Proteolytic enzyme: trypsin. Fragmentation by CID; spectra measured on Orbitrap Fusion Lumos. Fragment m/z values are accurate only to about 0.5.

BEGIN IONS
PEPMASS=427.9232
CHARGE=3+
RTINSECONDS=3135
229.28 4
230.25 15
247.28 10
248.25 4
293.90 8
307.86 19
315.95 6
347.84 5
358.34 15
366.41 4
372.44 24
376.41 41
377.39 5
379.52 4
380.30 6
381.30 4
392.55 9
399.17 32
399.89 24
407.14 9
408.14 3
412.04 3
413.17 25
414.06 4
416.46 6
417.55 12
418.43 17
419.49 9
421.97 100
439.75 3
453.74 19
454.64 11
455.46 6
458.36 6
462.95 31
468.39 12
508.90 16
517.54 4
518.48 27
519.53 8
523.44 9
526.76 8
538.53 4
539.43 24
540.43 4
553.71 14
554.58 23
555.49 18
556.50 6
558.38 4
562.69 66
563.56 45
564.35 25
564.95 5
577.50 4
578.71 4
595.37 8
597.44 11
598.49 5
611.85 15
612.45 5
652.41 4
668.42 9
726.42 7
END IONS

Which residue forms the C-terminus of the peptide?
Lysine, written K.

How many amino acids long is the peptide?
Number of residues: 7.

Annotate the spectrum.
358.34 -> y1-H2O | 372.44 -> b5 2+ | 376.41 -> y1 | 377.39 -> y1 isotope | 421.97 -> precursor-H2O 3+ | 453.74 -> b6 2+ | 539.43 -> y2 | 540.43 -> y2 isotope | 652.41 -> y3

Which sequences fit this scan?
[+229.1629]-GNTQIYK[+229.1629] [0.95]

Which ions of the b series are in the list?
b5 and b6.